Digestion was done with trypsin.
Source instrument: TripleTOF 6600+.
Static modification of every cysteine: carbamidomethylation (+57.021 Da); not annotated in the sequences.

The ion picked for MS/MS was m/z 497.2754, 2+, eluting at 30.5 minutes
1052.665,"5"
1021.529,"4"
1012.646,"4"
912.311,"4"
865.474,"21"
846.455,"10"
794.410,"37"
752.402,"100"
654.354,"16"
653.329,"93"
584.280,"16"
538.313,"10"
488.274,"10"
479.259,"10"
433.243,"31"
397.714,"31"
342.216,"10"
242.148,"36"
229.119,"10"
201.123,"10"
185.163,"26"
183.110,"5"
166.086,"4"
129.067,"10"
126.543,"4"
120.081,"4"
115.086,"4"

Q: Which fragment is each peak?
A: y4 = 538.313, y5 = 653.329, y6 = 752.402, y7 = 865.474, y7^2 = 433.243, b2 = 129.067, b3 = 242.148, precursor-H2O^2 = 488.274, imm(F) = 120.081

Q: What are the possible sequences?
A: GALVDMFLK 0.98